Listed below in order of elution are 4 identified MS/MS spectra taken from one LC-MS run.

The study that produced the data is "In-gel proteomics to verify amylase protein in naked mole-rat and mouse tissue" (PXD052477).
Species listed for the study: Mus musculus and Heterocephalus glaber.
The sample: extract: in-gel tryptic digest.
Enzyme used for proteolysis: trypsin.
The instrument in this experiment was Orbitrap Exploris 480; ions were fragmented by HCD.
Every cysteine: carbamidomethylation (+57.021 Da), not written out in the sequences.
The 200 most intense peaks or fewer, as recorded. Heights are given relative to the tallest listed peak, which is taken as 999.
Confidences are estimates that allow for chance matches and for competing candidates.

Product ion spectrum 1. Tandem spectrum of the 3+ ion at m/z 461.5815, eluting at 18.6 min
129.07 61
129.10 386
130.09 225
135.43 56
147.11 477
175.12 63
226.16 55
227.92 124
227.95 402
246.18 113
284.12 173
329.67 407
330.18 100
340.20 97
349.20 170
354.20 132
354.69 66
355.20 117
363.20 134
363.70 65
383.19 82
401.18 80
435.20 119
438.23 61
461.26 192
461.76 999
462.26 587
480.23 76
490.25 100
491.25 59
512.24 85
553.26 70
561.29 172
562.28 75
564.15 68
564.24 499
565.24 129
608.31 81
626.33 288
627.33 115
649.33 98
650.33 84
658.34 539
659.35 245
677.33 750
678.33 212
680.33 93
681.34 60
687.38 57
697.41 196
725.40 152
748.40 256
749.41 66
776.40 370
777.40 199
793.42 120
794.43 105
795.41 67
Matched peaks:
- y1, 147.11
- y4, 490.25
- y5, 561.29
- y6, 658.34
- y6²⁺, 329.67
- b3, 401.18
- b5, 626.33
- b6, 725.40
- b6²⁺, 363.20
- y1-H2O, 129.10
- y1-NH3, 130.09
- b4-H2O, 480.23
- b5-H2O, 608.31
- b6-H2O²⁺, 354.20
- a6, 697.41
- PAD internal, 284.12
- PADVE internal, 512.24
- y6²⁺ iso1, 330.18
- b6-H2O²⁺ iso1, 354.69
- b6²⁺ iso1, 363.70
- y4 iso1, 491.25
- b5 iso1, 627.33
- y6 iso1, 659.35
Top hit: EDRPKVPADVEK
Estimated probability: 99%
Mods: none
Molecular formula: C59H99N17O21
Share of listed intensity explained: 39%
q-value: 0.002

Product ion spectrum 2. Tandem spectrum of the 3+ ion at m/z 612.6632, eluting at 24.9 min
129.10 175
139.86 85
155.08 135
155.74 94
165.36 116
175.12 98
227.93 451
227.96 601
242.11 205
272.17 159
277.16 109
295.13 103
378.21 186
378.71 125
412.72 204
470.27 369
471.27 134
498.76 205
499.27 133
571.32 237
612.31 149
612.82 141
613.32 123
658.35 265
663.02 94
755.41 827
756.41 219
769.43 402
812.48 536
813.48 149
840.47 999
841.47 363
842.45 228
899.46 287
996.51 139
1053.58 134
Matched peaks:
- y1, 175.12
- y4, 470.27
- y5, 571.32
- y6, 658.35
- y7, 755.41
- y7²⁺, 378.21
- y8, 842.45
- y9, 899.46
- y10, 996.51
- y10²⁺, 498.76
- b9, 769.43
- b10, 840.47
- y5-H2O²⁺, 277.16
- y8-H2O²⁺, 412.72
- a10, 812.48
- PG internal, 155.08
- PGS internal, 242.11
- y7²⁺ iso1, 378.71
- y4 iso1, 471.27
- y10²⁺ iso1, 499.27
- y7 iso1, 756.41
- a10 iso1, 813.48
Top hit: AASLRGGVGAPGSPSTPPTR
Estimated probability: 90%
Mods: none
Molecular formula: C77H130N26O26
Share of listed intensity explained: 69%
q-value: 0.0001

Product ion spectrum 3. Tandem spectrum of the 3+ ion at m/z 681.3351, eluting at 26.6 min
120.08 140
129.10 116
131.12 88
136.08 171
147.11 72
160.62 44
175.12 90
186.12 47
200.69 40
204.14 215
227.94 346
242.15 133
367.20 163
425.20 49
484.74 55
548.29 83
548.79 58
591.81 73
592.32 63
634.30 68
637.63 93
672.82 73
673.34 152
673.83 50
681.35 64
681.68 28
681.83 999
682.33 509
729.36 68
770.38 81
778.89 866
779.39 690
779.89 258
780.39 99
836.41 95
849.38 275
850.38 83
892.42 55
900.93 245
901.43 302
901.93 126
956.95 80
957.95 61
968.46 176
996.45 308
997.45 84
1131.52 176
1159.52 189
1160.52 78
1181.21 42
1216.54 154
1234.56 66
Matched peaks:
- y1, 175.12
- y9²⁺, 548.29
- y10²⁺, 591.81
- y11²⁺, 673.34
- y13²⁺, 778.89
- y14²⁺, 836.41
- y15²⁺, 900.93
- b2, 242.15
- y13-NH3²⁺, 770.38
- y15-NH3²⁺, 892.42
- immonium F, 120.08
- immonium Y, 136.08
- y9²⁺ iso1, 548.79
- y13²⁺ iso1, 779.39
- y13²⁺ iso2, 779.89
- y13²⁺ iso3, 780.39
- y15²⁺ iso1, 901.43
- y15²⁺ iso2, 901.93
Top hit: LQEDPNYSPQRFPSAHR
Estimated probability: 90%
Mods: none
Molecular formula: C89H132N28O28
Share of listed intensity explained: 43%
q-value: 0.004
Probable second peptide in the scan: ASFRGDTNFYGK, charge 2, m/z 681.83; its peaks: y1 147.11, y2 204.14, y3 367.20, b6 634.30, b8 849.38, b9 996.45, b10 1159.52, b11 1216.54

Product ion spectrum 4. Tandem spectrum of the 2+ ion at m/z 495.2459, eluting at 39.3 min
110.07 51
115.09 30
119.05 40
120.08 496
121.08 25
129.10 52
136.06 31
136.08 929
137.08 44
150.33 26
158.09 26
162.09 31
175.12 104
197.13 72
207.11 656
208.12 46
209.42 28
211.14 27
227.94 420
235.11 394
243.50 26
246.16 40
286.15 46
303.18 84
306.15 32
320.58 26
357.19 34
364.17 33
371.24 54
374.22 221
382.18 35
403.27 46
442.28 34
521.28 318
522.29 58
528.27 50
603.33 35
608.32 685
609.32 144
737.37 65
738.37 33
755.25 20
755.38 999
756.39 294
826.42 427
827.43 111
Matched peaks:
- y1, 175.12
- y2, 246.16
- y3, 303.18
- y4, 374.22
- y5, 521.28
- y6, 608.32
- y7, 755.38
- y8, 826.42
- b2, 235.11
- b3, 382.18
- y1-NH3, 158.09
- y3-NH3, 286.15
- y4-NH3, 357.19
- y7-H2O, 737.37
- b3-H2O, 364.17
- a2, 207.11
- AFS internal, 306.15
- immonium F, 120.08
- immonium Y, 136.08
- immonium F iso1, 121.08
- immonium Y iso1, 137.08
- a2 iso1, 208.12
- y5 iso1, 522.29
- y6 iso1, 609.32
- y7-H2O iso1, 738.37
- y7 iso1, 756.39
- y8 iso1, 827.43
Top hit: YAFSFAGAR
Estimated probability: 99%
Mods: none
Molecular formula: C47H64N12O12
Share of listed intensity explained: 85%
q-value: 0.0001